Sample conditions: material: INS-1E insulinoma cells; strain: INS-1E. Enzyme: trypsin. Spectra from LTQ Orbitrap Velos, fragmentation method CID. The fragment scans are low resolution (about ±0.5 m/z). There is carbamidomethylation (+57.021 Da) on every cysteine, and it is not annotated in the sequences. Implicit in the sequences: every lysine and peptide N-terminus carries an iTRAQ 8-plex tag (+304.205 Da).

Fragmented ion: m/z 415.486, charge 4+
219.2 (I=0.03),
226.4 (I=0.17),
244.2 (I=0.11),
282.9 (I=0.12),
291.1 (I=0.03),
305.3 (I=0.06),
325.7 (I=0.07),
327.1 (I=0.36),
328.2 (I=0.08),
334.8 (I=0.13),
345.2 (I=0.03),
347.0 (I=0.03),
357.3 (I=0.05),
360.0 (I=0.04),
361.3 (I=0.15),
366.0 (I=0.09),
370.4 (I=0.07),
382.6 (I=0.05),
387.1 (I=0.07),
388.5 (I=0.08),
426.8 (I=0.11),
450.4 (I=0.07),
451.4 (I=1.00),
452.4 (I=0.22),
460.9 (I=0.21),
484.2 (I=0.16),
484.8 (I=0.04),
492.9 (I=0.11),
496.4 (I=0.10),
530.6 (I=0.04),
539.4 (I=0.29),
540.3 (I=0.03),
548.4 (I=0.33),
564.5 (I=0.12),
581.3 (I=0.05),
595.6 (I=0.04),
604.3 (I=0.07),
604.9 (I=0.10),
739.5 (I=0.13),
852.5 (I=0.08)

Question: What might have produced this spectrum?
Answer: M(ox)ESALDQLK
Assignment confidence: high
Close rivals: none in contention

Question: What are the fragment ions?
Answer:
- y1, 451.4
- b7^2, 548.4
- b7-H2O^2, 539.4
- y5^2, 460.9
- y1^2, 226.4
- b6^2, 484.2
- b4-H2O^2, 361.3
- b4, 739.5
- b3^2, 334.8
- y2, 564.5
- y2^2, 282.9
- b5^2, 426.8
- y6^2, 496.4
- b5, 852.5
- b4^2, 370.4
- b2, 581.3
- y3^2, 347.0

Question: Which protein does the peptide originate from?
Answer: Transaldolase (Taldo1, Q9EQS0, Rattus norvegicus), residues 11 to 19.